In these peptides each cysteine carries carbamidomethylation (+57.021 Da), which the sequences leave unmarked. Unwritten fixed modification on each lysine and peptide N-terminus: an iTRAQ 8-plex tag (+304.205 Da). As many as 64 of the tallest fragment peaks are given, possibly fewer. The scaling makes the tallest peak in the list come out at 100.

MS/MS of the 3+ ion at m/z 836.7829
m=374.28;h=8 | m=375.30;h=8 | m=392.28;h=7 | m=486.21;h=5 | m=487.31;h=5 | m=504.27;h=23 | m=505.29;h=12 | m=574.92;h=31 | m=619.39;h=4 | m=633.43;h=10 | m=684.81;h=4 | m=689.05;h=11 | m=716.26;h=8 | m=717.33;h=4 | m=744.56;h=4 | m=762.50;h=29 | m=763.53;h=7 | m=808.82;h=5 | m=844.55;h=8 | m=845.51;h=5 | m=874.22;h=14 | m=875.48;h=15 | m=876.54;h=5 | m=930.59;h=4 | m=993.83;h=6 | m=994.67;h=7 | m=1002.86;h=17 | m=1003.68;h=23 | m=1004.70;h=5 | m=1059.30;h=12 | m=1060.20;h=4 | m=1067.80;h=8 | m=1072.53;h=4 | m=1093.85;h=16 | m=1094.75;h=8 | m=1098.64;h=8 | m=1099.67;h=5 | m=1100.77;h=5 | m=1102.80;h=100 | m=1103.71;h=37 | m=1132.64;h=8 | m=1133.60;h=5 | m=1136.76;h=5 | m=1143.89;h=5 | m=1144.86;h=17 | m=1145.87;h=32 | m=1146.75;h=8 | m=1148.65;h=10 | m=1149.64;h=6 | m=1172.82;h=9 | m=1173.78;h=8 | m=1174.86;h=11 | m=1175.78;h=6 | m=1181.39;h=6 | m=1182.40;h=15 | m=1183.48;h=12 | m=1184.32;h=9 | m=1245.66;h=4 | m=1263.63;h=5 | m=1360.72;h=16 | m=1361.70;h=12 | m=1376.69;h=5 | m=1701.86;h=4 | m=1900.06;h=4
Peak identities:
375.30,y3
504.27,y4
619.39,y5
716.26,y6
1148.65,y7
574.92,y7^2
1263.63,y8
1376.69,y9
689.05,y9^2
874.22,y12^2
1059.30,y15^2
392.28,b1
633.43,b3
762.50,b4
875.48,b5
1132.64,b7
1245.66,b8
1360.72,b9
1067.80,b13^2
486.21,y4-H2O
1002.86,y14^2 or b12^2
717.33,y6 M+1
763.53,b4 M+1
876.54,b5 M+1
1133.60,b7 M+1
1149.64,y7 M+1
1361.70,b9 M+1
ID: SIQEIQELDKD[Dehydrated]DESLR
Assignment confidence: medium, 75%
Could also be: SIQEIQELDKDD[Dehydrated]ESLR - very low, 15%; anything else - very low, 10%
Observed mass: 2507.327 Da

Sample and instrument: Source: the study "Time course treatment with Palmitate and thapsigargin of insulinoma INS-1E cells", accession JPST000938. Organism(s): Rattus rattus. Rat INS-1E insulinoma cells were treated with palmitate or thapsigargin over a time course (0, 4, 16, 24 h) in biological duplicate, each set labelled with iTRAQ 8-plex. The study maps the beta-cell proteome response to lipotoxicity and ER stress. Experimental condition: material: INS-1E insulinoma cells; strain: INS-1E. Proteins were cut into peptides with trypsin. The measurements used LTQ Orbitrap Velos as the mass spectrometer and CID for fragmentation. Low-resolution MS/MS; allow 0.5 m/z on fragment masses.